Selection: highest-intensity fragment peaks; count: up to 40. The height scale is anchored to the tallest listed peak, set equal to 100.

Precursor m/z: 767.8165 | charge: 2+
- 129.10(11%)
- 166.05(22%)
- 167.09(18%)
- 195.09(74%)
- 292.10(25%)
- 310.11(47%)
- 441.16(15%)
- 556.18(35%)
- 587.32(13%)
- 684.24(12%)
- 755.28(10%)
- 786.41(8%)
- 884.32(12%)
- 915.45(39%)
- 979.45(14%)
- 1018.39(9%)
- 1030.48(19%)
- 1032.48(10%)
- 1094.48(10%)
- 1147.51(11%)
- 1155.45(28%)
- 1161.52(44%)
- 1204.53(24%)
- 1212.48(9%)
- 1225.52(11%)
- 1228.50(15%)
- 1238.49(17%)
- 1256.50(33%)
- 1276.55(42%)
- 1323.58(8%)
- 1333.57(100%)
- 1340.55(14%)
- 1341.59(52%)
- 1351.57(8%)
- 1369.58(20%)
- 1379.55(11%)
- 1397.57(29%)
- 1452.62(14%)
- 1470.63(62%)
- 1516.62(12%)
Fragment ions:
- y1, 166.05
- y8, 979.45
- y9, 1094.48
- y10, 1225.52
- y11, 1340.55
- y12, 1397.57
- b2, 195.09
- b3, 310.11
- b4, 441.16
- b5, 556.18
- b6, 684.24
- b7, 755.28
- b8, 884.32
- b10, 1155.45
- b11, 1256.50
- b12, 1369.58
- y5-CH4SO, 587.32
- y8-CH4SO, 915.45
- y9-CH4SO, 1030.48
- y10-CH4SO, 1161.52
- y11-CH4SO, 1276.55
- y12-CH4SO, 1333.57
- y12-H2O, 1379.55
- b3-H2O, 292.10
- b11-H2O, 1238.49
- b12-H2O, 1351.57
- a2, 167.09
- a11, 1228.50
- a12, 1341.59
Best candidate: HGDMDQAERDTIM[Oxidation]
Est. probability: 0.99
Other candidates: -
Mods: oxidation on M13
Cleavages seen: 11 of 12
Species: Caenorhabditis elegans
Measured neutral mass: 1533.618 Da

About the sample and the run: Organism(s): Caenorhabditis elegans. Sample conditions: strain: syp-4::ha(ie29); gfp::cosa-1(meIs8); genotype: HA-tagged SYP-4, GFP-tagged COSA-1; material: meiotic nuclei from germline; time: young adult (48 hours after L1); medium: peptone-enriched nematode growth medium with E. coli OP50; treatment: bait: anti-HA antibody (SYP-4::HA); extract: anti-HA immunoprecipitation, in-gel digestion. Digestion: chymotrypsin.